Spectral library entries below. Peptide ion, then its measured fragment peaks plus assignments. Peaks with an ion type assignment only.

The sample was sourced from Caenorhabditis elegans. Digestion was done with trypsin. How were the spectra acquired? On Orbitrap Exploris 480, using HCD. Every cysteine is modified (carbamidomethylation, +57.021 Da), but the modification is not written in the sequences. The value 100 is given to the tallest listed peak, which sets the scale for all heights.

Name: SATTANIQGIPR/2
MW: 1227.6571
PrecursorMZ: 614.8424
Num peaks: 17
131.081 35 a(2)
159.075 42 b(2)
175.119 34 y(1)
242.110 13 b(3)-H2O
260.122 15 b(3)
272.170 83 y(2)
299.169 20 internal ANI
343.157 20 b(4)-H2O
414.197 10 b(5)-H2O
442.275 51 y(4)
570.333 75 y(5)
659.334 10 b(7)
683.420 35 y(6)
797.458 100 y(7)
868.496 71 y(8)
969.542 61 y(9)
1070.585 30 y(10)
Estimated confidence: fairly high, 90%

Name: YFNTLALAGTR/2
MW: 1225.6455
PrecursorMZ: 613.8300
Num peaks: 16
120.080 64 immonium F
136.075 100 immonium Y
175.118 21 y(1)
216.096 12 internal NT
283.142 89 a(2)
311.138 30 b(2)
333.186 13 y(3)
404.225 25 y(4)
508.212 11 b(4)-H2O
517.307 27 y(5)
588.345 75 y(6)
701.430 38 y(7)
802.469 48 y(8)
899.491 23 y(9)-NH3
916.517 94 y(9)
1063.598 14 y(10)
Estimated confidence: high, 99%

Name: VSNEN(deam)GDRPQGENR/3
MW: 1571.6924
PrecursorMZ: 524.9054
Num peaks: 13
159.112 26 a(2)
175.118 8 y(1)
187.107 14 b(2)
289.162 11 y(2)
428.724 24 y(7)^2
514.742 42 y(9)^2
572.256 37 y(10)^2
636.777 28 y(11)^2
685.291 12 y(12)-NH3^2
693.799 58 y(12)^2
728.308 8 y(13)-H2O^2
728.807 27 y(13)-NH3^2
737.315 100 y(13)^2
Estimated confidence: high, 99%

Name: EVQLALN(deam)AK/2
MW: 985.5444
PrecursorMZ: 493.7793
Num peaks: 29
129.102 34 y(1)-H2O
130.086 18 y(1)-NH3
147.112 36 y(1)
157.133 9 internal LA-CO
159.076 8 internal N(deam)A-CO
185.128 12 internal LA
187.071 5 internal N(deam)A
200.139 6 y(2)-H2O
201.122 100 a(2)
211.106 31 b(2)-H2O
214.154 6 internal QL-CO
218.149 88 y(2)
228.133 12 internal VQ
229.117 16 b(2)
242.149 8 internal QL
300.155 5 internal ALN(deam)
313.186 9 internal QLA
333.175 71 y(3)
339.164 78 b(3)-H2O
357.174 11 b(3)
413.238 5 internal LALN(deam)
446.259 43 y(4)
452.247 13 b(4)-H2O
517.295 70 y(5)
523.284 13 b(5)-H2O
541.295 8 b(5)
630.379 59 y(6)
741.413 32 y(7)-NH3
758.436 30 y(7)
Estimated confidence: high, 99%